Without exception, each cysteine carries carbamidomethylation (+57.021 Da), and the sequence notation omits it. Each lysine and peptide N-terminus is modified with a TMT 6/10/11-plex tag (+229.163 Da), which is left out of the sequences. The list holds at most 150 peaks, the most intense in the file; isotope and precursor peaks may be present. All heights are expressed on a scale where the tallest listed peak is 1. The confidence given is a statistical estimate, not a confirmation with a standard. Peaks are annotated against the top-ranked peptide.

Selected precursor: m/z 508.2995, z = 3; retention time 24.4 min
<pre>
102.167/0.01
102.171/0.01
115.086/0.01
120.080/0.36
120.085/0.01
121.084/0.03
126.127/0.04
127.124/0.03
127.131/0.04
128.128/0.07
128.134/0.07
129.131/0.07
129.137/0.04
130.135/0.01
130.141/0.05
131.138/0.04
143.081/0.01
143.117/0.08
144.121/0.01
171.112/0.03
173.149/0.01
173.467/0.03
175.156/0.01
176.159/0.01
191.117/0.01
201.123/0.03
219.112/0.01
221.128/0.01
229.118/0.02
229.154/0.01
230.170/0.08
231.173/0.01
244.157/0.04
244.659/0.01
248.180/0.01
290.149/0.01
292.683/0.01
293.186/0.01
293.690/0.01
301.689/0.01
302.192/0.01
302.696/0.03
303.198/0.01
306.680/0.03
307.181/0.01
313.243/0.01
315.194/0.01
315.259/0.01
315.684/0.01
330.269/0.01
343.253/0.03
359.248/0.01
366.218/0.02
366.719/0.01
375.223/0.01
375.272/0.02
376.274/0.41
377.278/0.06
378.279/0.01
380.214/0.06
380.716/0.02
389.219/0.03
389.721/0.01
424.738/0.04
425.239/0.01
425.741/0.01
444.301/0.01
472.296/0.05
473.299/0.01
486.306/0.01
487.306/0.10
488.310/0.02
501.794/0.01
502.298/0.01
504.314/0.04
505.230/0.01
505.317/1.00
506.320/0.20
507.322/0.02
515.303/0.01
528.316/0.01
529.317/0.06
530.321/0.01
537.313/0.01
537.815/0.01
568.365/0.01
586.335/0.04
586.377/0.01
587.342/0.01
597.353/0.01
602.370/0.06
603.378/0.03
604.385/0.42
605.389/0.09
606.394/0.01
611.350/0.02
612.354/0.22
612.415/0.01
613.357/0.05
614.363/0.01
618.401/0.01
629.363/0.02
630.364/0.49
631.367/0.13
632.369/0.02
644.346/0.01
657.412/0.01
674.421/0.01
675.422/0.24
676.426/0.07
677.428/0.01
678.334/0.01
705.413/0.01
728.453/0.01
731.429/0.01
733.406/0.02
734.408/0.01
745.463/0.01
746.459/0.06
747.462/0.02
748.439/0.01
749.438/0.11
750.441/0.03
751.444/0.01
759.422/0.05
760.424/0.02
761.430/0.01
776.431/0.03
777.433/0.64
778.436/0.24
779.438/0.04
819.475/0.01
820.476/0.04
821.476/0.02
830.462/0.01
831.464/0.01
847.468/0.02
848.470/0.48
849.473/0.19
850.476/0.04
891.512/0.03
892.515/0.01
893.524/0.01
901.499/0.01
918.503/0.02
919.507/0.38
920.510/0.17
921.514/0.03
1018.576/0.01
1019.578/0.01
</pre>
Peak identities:
505.317,y(2)
777.433,b(5)
630.364,b(4)
848.470,b(6)
604.385,y(3)
376.274,y(1)
919.507,b(7)
120.080,immonium F
675.422,y(4)
778.436,b(5)+i
612.354,b(4)-H2O
506.320,y(2)+i
849.473,b(6)+i
920.510,b(7)+i
631.367,b(4)+i
749.438,a(5)
487.306,y(2)-H2O
605.389,y(3)+i
230.170,intact tag
143.117,AV-CO internal
128.134,reporter ion
676.426,y(4)+i
128.128,reporter ion
129.131,reporter ion
529.317,b(3)
377.278,y(1)+i
602.370,a(4)
746.459,y(5)
472.296,b(2)
759.422,b(5)-H2O
613.357,b(4)-H2O+i
130.141,reporter ion
129.137,reporter ion
820.476,a(6)
244.157,y(2)-H2O²⁺
131.138,reporter ion
850.476,b(6)+2i
779.438,b(5)+2i
126.127,reporter ion
127.131,reporter ion
343.253,b(1)
891.512,a(7)
171.112,AV internal
750.441,a(5)+i
921.514,b(7)+2i
127.124,reporter ion
603.378,a(4)+i
302.696,y(3)²⁺
389.219,FAAV internal
121.084,immonium F+i
201.123,VE-CO internal
632.369,b(4)+2i
229.118,VE internal
507.322,y(2)+2i
747.462,y(5)+i
760.424,b(5)-H2O+i
821.476,a(6)+i
488.310,y(2)-H2O+i
143.081,AA internal
219.112,FA internal
892.515,a(7)+i
606.394,y(3)+2i
315.259,a(1)
657.412,y(4)-H2O
1018.576,b(8)
191.117,FA-CO internal
830.462,b(6)-H2O
115.086,AA-CO internal
530.321,b(3)+i
614.363,b(4)-H2O+2i
473.299,b(2)+i
444.301,a(2)
677.428,y(4)+2i
244.659,y(2)-H2O²⁺+i
586.377,y(3)-H2O
359.248,y(1)-NH3
231.173,intact tag+i
290.149,FAA internal
130.135,reporter ion
728.453,y(5)-H2O
303.198,y(3)²⁺+i
751.444,a(5)+2i
378.279,y(1)+2i
893.524,a(7)+2i
1019.578,b(8)+i
761.430,b(5)-H2O+2i
831.464,b(6)-H2O+i
144.121,AV-CO internal+i
502.298,precursor-H2O³⁺
901.499,b(7)-H2O
First choice: LEGTFAAVEK
Match confidence: 99%
Monoisotopic mass: 1521.8808 Da; Precursor error: -2.7 ppm; Explained intensity: 92%; Bond coverage: 9 of 9; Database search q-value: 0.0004; From protein: Neutral ceramidase (CTHT_0041230, G0SA72); Species: Chaetomium thermophilum; Observed mass: 1521.877 Da

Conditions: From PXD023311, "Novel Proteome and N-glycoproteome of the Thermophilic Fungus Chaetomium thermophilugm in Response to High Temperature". Material from Thermochaetoides thermophila was analysed. The sample: strain: CGMCC 3.17990; material: mycelium; medium: CCM medium; time: 3 days growth; temperature: 30, 50 and 55 °C mixed in one TMT set; fraction: 2. Enzyme: trypsin. Instrument and fragmentation method: Q Exactive Plus, HCD.